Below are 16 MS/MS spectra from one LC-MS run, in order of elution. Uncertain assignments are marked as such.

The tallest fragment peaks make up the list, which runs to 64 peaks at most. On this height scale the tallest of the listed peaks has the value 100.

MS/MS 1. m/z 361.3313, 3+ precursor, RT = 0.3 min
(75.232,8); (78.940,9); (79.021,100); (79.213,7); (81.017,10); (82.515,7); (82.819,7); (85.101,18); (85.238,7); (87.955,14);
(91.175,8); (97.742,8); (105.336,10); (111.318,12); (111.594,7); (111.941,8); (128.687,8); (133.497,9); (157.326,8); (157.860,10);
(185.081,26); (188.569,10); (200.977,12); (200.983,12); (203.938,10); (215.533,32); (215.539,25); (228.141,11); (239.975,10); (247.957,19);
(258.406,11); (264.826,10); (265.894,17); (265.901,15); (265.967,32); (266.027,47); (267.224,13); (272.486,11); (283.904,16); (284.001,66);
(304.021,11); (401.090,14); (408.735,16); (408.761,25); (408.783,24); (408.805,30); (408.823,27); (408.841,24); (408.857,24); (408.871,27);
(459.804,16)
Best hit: unidentified

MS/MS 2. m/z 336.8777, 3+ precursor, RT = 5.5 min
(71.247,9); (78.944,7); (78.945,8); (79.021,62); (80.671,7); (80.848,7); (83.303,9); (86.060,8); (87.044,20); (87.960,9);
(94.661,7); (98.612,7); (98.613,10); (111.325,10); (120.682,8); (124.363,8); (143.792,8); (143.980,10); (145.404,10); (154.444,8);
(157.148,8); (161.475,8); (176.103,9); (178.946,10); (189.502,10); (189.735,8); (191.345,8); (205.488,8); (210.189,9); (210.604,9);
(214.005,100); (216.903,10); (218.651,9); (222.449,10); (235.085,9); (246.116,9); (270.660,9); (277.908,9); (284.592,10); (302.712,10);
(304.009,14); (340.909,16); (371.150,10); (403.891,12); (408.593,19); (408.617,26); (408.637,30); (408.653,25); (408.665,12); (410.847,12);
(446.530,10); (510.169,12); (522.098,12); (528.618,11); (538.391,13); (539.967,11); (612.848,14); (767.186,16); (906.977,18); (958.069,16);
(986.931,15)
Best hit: no peptide assigned

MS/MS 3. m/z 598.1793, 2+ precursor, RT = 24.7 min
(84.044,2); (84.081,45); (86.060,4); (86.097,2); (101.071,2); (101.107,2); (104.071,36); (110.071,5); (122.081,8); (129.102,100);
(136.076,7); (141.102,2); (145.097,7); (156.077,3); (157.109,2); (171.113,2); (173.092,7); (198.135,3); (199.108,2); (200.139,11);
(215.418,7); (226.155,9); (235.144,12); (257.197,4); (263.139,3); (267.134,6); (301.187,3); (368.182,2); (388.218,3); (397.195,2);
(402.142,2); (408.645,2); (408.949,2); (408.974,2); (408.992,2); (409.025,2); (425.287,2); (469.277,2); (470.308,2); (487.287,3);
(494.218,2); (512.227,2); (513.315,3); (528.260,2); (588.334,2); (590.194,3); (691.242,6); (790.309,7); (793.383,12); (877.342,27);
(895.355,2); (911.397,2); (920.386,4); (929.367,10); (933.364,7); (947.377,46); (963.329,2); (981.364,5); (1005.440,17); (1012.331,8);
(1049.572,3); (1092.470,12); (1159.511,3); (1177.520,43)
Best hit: no confident match

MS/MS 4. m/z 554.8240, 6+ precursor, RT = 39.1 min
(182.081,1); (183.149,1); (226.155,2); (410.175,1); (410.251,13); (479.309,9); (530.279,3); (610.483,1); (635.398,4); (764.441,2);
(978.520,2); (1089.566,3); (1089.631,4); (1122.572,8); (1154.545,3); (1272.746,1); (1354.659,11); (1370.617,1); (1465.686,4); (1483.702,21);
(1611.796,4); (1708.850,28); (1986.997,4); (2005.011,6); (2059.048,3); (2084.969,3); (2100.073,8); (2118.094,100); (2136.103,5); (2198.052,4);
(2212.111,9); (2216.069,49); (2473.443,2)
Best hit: no reliable match

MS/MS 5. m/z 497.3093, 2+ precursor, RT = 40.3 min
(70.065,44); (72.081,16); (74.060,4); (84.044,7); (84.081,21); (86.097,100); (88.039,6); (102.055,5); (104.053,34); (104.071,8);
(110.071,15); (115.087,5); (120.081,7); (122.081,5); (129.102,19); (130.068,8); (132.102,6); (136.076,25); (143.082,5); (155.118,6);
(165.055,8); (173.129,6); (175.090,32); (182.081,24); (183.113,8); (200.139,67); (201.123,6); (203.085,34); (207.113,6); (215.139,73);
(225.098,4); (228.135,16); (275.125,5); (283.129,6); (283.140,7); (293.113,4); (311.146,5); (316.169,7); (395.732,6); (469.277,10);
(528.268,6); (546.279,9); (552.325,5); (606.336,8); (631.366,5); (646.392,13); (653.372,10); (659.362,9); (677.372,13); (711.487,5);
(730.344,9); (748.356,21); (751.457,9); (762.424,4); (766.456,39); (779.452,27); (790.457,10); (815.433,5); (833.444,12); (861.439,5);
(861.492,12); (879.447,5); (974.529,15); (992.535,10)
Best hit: not identified

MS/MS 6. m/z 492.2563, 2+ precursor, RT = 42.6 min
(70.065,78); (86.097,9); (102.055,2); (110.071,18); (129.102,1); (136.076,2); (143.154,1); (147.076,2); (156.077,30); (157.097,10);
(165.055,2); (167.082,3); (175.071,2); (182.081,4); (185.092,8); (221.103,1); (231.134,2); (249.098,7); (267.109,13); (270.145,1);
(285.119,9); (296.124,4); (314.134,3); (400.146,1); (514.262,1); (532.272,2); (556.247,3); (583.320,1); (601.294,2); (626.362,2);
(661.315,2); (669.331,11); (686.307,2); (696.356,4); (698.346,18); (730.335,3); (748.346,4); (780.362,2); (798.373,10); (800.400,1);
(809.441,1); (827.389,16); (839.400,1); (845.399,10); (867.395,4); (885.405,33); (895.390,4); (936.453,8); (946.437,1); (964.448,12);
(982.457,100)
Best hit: SSIGKLSEY - low, 45%
What each peak is:
182.081 y1+
696.356 y6+
809.441 y7+
175.071 b2+
270.145 b3-H2O+
147.076 a2+
86.097 L/I immonium
102.055 E immonium
136.076 Y immonium
Further peaks fit a co-eluting peptide: PSELRDEH (2+, m/z 491.73): y1+ 156.077, b2+ 185.092, y2+ 285.119, b3+ 314.134, y3+ 400.146, y4+ 556.247, b5+ 583.320, y5+ 669.331, b6+ 698.346, y6+ 798.373, b7+ 827.389, y7+ 885.405

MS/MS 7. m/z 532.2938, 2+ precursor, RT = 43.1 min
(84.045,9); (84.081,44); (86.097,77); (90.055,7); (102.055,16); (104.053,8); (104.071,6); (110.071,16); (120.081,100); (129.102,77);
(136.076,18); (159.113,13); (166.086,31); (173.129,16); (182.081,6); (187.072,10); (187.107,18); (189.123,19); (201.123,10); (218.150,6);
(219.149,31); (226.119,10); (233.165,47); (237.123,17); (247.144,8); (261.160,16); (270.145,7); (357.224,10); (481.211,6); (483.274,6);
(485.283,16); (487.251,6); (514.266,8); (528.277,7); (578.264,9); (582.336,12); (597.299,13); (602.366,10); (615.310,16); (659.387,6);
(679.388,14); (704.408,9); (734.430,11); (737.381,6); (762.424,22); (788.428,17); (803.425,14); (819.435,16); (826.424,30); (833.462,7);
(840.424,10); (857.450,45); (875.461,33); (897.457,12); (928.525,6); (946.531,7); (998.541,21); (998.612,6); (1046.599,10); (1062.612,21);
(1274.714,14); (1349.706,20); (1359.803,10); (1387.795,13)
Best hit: FLKNVGESVA - fairly high, 95%
Bond coverage: 6 of 9
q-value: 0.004
What each peak is:
90.055 y1+
189.123 y2+
803.425 y8+
261.160 b2+
602.366 b5+
659.387 b6+
788.428 b7+
875.461 b8+
485.283 b4-H2O+
857.450 b8-H2O+
233.165 a2+
84.045 E-H2O immonium
84.081 K-NH3 immonium
86.097 L/I immonium
102.055 E immonium
120.081 F immonium
Further peaks fit a co-eluting peptide: SLRQPPM[+15.9949]AF (2+, m/z 531.78): y1+ 166.086, b2+ 201.123, y2+ 237.123, b3+ 357.224, y4+ 481.211, y5+ 578.264, b5+ 582.336, b6+ 679.388, b7+ 826.424, b8+ 897.457

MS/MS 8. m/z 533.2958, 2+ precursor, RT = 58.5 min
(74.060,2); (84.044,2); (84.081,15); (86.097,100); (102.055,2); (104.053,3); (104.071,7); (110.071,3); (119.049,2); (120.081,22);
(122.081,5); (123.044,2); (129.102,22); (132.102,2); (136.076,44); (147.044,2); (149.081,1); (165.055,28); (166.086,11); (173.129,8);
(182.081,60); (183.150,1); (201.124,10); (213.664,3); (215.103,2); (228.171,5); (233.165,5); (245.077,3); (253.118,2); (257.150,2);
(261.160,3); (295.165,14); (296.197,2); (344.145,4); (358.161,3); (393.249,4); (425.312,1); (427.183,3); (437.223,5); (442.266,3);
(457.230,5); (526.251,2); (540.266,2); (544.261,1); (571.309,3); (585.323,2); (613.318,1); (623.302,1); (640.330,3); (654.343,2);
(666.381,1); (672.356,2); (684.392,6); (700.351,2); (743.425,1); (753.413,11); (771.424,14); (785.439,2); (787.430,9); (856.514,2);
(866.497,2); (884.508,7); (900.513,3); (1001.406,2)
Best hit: VKVDELSLY - high, 98%
Bond coverage: 6 of 8
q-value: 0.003
What each peak is:
182.081 y1+
295.165 y2+
228.171 b2+
442.266 b4+
571.309 b5+
684.392 b6+
771.424 b7+
884.508 b8+
666.381 b6-H2O+
753.413 b7-H2O+
866.497 b8-H2O+
743.425 a7+
856.514 a8+
173.129 LS-CO internal
201.124 LS internal
215.103 VD internal
245.077 DE internal
344.145 VDE internal
358.161 DEL internal
457.230 VDEL internal
84.044 E-H2O immonium
84.081 K-NH3 immonium
86.097 L/I immonium
102.055 E immonium
136.076 Y immonium

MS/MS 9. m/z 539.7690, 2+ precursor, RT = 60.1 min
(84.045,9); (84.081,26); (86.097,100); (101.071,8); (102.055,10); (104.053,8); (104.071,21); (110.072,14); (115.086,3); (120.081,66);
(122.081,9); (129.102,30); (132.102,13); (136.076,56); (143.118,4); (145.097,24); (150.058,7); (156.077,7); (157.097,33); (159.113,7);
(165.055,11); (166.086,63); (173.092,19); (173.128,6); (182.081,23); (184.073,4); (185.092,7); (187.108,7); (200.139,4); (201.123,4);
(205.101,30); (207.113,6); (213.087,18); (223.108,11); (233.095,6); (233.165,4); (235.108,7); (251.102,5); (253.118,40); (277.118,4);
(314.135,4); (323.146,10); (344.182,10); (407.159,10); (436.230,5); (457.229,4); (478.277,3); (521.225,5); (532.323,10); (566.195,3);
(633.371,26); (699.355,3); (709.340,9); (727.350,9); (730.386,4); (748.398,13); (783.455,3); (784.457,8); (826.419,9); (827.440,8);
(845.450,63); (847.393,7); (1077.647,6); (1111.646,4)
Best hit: NAHIGSFVSF - fairly high, 90%
Bond coverage: 5 of 9
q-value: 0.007
What each peak is:
166.086 y1+
253.118 y2+
323.146 b3+
436.230 b4+
727.350 b7+
826.419 b8+
457.229 b9++
235.108 y2-H2O+
709.340 b7-H2O+
699.355 a7+
86.097 L/I immonium
110.072 H immonium
120.081 F immonium

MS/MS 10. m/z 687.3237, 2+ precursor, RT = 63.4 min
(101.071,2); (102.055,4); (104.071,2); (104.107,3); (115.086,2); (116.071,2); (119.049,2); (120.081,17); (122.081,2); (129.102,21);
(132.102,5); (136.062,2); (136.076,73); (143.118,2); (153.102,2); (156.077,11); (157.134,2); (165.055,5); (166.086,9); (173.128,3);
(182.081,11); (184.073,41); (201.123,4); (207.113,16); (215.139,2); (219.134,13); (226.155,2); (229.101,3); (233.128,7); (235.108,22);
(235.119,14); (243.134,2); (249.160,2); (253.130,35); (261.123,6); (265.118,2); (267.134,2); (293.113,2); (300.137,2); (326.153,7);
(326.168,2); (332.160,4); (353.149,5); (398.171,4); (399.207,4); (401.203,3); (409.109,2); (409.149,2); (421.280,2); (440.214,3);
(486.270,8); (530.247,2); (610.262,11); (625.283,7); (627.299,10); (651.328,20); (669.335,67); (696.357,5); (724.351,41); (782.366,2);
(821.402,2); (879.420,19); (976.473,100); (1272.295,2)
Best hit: YAYPPMPAMVPH - high, 98%
Bond coverage: 7 of 11
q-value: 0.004
What each peak is:
156.077 y1+
253.130 y2+
651.328 y6+
326.168 y6++
782.366 y7+
879.420 y8+
440.214 y8++
976.473 y9+
235.108 b2+
398.171 b3+
235.119 y2-H2O+
207.113 a2+
229.101 PM internal
233.128 YP-CO internal
261.123 YP internal
300.137 MPA internal
326.153 PPM internal
332.160 AYP internal
399.207 PAMV internal
625.283 PPMPAM internal
627.299 PMPAMV internal
136.076 Y immonium

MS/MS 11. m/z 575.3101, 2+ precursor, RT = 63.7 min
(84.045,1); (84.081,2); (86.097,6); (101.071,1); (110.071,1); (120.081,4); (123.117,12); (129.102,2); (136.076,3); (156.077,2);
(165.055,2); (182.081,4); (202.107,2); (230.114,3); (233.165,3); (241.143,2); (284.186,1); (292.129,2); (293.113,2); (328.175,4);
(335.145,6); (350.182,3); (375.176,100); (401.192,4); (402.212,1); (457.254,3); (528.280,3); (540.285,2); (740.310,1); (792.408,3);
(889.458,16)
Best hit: FLPPMTLPPH - medium, 75%
What each peak is:
156.077 y1+
350.182 y3+
792.408 y7+
889.458 y8+
233.165 a2+
86.097 L/I immonium
110.071 H immonium
120.081 F immonium

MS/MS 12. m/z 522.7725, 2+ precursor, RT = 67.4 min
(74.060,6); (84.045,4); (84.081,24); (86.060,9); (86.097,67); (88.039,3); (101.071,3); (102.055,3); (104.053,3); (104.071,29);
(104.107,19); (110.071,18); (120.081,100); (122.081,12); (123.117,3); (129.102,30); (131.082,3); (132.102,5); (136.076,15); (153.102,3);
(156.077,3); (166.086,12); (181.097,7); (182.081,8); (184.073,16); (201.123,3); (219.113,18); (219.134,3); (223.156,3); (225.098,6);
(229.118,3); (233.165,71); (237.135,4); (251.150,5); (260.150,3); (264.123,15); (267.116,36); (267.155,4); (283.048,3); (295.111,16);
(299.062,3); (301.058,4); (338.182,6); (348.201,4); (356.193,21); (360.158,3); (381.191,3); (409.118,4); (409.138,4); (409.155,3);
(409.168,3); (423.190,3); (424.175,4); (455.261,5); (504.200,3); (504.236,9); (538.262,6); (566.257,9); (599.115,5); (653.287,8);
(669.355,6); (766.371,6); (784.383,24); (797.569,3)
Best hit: FLDDVVHSL - high, 98%
Bond coverage: 6 of 8
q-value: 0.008
What each peak is:
132.102 y1+
219.134 y2+
356.193 y3+
455.261 y4+
669.355 y6+
784.383 y7+
201.123 y2-H2O+
338.182 y3-H2O+
766.371 y7-H2O+
233.165 a2+
225.098 HS internal
229.118 LD internal
237.135 VH internal
86.097 L/I immonium
88.039 D immonium
110.071 H immonium
120.081 F immonium

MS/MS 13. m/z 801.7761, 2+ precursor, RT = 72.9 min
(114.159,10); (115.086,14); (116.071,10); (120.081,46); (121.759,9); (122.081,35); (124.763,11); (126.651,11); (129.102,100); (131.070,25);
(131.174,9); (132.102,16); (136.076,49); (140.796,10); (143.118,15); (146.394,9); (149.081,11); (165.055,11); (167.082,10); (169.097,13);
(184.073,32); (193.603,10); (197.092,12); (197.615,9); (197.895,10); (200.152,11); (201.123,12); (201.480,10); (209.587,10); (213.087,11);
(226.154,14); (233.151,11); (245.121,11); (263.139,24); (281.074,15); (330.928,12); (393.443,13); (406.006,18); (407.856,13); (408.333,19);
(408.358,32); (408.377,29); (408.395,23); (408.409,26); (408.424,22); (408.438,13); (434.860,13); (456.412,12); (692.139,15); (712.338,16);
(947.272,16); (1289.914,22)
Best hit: no confident match

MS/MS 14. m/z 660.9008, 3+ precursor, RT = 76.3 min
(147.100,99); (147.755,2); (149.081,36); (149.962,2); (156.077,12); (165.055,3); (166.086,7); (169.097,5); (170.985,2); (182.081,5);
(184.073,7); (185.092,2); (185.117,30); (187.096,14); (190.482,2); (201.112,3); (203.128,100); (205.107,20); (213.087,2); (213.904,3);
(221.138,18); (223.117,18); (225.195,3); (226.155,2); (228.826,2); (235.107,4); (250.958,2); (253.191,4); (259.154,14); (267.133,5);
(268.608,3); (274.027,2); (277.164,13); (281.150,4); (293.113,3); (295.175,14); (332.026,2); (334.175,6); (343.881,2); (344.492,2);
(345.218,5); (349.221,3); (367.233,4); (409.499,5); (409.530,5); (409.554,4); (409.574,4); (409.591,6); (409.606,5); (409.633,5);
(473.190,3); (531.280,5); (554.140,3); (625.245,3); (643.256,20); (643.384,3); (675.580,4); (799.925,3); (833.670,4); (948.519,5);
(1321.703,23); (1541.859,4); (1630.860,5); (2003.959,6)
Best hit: no reliable match

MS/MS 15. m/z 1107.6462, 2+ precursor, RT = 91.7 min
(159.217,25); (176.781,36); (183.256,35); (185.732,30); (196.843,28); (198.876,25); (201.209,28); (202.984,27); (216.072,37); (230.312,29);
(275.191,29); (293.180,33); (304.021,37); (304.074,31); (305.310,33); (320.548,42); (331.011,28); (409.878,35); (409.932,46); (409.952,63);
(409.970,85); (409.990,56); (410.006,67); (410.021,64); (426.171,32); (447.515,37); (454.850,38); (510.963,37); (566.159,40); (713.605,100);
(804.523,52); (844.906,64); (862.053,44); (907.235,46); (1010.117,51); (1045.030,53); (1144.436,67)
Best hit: no peptide assigned

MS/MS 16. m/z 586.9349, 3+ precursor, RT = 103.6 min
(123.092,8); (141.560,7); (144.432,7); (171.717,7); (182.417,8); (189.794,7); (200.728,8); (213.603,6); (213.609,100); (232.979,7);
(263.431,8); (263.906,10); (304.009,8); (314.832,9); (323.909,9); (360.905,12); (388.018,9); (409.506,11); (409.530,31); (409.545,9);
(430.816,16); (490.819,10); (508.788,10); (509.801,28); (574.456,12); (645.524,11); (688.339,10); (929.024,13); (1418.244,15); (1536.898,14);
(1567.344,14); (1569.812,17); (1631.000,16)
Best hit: not identified

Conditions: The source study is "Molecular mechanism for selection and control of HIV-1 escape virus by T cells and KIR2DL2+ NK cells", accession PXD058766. The study's record names Homo sapiens and Human immunodeficiency virus 1. Sample conditions: strain: CD4.221-C*12:02; material: B lymphoblastoid cells; treatment: HIV-1 NL4-3 PolV472A infection; genotype: virus Pol V472A mutant; time: 3 days post infection; extract: HLA class I peptides (W6/32 immunoprecipitation); fraction: odd fraction pool. The analysis was done without digesting the sample with a protease. Instrument: Q Exactive HF.